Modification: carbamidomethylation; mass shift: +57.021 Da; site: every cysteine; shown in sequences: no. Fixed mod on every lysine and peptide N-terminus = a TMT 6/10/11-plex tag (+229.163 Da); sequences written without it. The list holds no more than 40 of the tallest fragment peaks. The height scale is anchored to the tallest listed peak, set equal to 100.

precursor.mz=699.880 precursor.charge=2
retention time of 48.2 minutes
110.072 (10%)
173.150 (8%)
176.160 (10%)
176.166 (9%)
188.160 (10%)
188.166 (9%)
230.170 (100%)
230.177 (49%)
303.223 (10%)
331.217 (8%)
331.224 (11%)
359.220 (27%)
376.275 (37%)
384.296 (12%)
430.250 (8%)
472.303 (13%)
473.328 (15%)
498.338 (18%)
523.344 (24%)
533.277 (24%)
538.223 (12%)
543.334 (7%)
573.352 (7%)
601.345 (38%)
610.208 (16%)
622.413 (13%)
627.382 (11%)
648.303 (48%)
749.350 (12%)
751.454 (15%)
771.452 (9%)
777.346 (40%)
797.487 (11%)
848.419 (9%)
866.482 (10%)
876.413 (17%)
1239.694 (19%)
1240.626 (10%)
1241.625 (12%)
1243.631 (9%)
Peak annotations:
376.28 y(1) +K
523.34 y(2) +F
622.41 y(3) +V
751.45 y(4) +E
866.48 y(5) +D
331.22 b(1) +T
533.28 b(3) +SD
648.30 b(4) +D
777.35 b(5) +E
876.41 b(6) +V
303.22 a(1)
749.35 a(5)
848.42 a(6)
230.17 whole tag
Putative peptide: TSDDEVFK 0.99
Modifications: only the fixed ones | Formula: C56[13C]8H101N11[15N]2O21 | Theoretical neutral mass: 1397.7444 Da | Share of listed intensity explained: 50% | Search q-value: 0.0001 | Organism: Homo sapiens | Observed mass: 1397.745 Da

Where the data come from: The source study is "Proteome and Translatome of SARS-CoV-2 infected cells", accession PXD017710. organism=Homo sapiens. The sample was digested using trypsin. Data were collected with HCD fragmentation on Q Exactive HF.